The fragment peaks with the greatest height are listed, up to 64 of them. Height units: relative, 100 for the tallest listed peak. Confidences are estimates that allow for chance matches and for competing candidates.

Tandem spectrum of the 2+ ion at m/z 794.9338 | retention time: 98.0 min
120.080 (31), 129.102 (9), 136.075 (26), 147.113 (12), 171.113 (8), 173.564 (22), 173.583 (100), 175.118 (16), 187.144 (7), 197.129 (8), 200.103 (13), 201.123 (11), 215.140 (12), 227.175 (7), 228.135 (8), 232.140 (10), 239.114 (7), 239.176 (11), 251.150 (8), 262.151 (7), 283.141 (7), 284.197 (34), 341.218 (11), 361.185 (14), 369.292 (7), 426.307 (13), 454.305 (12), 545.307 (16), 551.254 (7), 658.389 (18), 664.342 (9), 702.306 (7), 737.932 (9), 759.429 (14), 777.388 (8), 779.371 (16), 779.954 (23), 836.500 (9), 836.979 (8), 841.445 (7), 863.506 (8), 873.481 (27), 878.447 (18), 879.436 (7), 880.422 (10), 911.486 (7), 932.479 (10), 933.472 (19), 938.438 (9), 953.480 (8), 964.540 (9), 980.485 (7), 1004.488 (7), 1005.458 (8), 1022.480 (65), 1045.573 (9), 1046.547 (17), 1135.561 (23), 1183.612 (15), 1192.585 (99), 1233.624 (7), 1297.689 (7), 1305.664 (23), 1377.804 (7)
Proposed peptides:
* LGILGLC[Methylthio]NTLAIEGR (confident, 99%)
PTMs: methylthio (MMTS) blocking on C7; Chemical formula: C68H121N19O20S2; Theoretical neutral mass: 1587.8477 Da; Share of listed intensity explained: 41%; Cleavages seen: 12 of 14; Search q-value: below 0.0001; Taxon: Mus musculus; Residues whose order the peaks leave open: L1-G2, A11-I12
Ion assignments:
y11 1192.59
y9 1022.48
b3 284.20
y8 873.48
y10 1135.56
y12 1305.66
y6 658.39
y5 545.31
y1 175.12
y3 361.19
y7 759.43
a5 426.31
b5 454.31
GILG internal 341.22
y2 232.14
y9-NH3 1005.46
b2 171.11

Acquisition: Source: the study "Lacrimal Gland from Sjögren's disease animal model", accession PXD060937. In terms of species, the sample is from Mus musculus. Experimental condition: material: lacrimal gland; strain: NOR/LtJ (NOD-derived); health: Sjögren's disease model (dry eye); time: 38 weeks of age; extract: urea lysate, S-Trap tryptic digest. Digest: trypsin. Instrument: Orbitrap Fusion ETD, HCD.